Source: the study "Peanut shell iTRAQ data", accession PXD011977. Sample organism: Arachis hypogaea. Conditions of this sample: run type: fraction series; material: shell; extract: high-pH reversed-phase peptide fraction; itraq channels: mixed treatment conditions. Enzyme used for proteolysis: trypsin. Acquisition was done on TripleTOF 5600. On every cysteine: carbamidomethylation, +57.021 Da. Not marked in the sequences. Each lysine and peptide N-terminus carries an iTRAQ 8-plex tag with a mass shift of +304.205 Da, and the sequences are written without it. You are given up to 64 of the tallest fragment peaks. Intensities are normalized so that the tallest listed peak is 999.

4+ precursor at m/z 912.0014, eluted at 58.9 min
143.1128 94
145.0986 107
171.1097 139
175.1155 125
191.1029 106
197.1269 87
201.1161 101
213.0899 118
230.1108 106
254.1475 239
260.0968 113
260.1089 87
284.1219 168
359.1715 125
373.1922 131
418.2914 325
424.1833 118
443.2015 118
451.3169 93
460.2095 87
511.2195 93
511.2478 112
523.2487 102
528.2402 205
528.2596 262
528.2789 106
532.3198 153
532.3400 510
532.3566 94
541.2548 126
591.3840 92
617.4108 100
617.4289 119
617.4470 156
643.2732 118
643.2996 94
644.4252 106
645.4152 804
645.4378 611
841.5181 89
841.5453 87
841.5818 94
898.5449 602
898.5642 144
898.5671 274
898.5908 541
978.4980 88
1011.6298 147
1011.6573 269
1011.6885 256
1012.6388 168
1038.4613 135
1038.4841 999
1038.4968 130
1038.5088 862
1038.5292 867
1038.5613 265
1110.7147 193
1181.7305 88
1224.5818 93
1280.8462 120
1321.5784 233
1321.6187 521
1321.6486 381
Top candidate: LGGIPVGIVAVETQTVMQIIPADPGQLDSHER [fairly confident, 90%]
Mass error: +5.9 ppm | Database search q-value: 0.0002
Peak identities: 175.12 -> y_1 | 284.12 -> internal PAD | 373.19 -> internal MQI | 418.29 -> b_1 | 511.22 -> y_4-NH3 | 511.25 -> y_9-NH3^2 | 528.26 -> y_4 | 532.34 -> b_3 | 617.43 -> a_4 | 643.27 -> y_5 | 645.42 -> b_4 | 841.55 -> b_6 | 898.57 -> b_7 | 1011.66 -> b_8 | 1038.50 -> y_9 | 1038.56 -> y_29^3 | 1110.71 -> b_9 | 1224.58 -> y_11 | 1280.85 -> b_11 | 1321.62 -> y_12